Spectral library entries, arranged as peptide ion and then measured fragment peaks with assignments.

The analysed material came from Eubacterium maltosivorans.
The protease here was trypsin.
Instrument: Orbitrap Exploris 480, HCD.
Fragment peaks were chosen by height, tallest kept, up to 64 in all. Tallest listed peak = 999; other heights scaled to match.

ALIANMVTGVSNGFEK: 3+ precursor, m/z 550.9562
104.052, 399 = imm M
129.102, 191 = y1-H2O
157.134, 644 = a2
185.129, 505 = b2
299.172, 246 = int IAN
317.120, 174
361.148, 156
480.245, 278 = y4
483.292, 175 = b5
594.294, 196 = y5
597.305, 159 = b6-NH3
614.331, 414 = b6
681.315, 999 = y6
780.383, 233 = y7
837.405, 548 = y8
938.462, 964 = y9
Reliability: 99%

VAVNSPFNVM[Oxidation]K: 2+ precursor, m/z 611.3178
100.794, 108
111.307, 137
125.681, 114
129.102, 330 = y1-H2O
136.076, 642
140.591, 104
143.118, 508 = a2
171.112, 994 = b2
175.119, 132
178.059, 147
185.165, 807
186.124, 155
213.160, 605
214.118, 228
225.162, 131
270.180, 142 = b3
279.097, 205
294.149, 165 = y2
376.187, 123 = y6++
416.299, 181
443.259, 335 = y4-CH4SO
581.337, 128
687.386, 265
705.044, 170
707.318, 144
751.379, 999 = y6
774.425, 143
820.969, 253
838.405, 649 = y7
839.381, 161
871.490, 193
885.515, 924
888.455, 240 = y8-CH4SO
935.436, 156 = y8-NH3
952.453, 760 = y8
953.444, 258
984.591, 169
987.516, 131
994.489, 134
1008.043, 296
1008.529, 253
1051.530, 144 = y9
1065.576, 197
1112.641, 169
1122.590, 207
1225.715, 143
Reliability: 99%

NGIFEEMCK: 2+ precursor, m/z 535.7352
102.055, 290 = imm E
117.066, 85
120.081, 211 = imm F
127.050, 48
129.102, 88 = y1-H2O
136.075, 212
143.119, 47
144.076, 110 = a2
145.061, 230
147.112, 81 = y1
165.498, 44
172.072, 504 = b2
175.119, 167
182.210, 39
187.072, 60
223.107, 51
240.135, 106
250.122, 131 = y2
257.162, 70 = a3
268.130, 50 = b3-NH3
274.102, 327
274.187, 76
277.119, 140
283.272, 44
285.157, 251 = b3
293.116, 72
328.168, 52
381.159, 198 = y3
405.227, 182
406.160, 164 = int FEE
407.228, 120
437.164, 59
492.194, 66 = y4-H2O
510.208, 214 = y4
518.317, 219
519.312, 348
520.312, 376
526.721, 52 = prec-H2O++
621.238, 50 = y5-H2O
631.395, 157
632.400, 277
633.395, 413
639.244, 245 = y5
640.239, 71
786.313, 999 = y6
794.457, 75
795.457, 232
796.459, 629
925.495, 67
956.415, 102 = y8
966.408, 103
982.529, 78
Reliability: 99%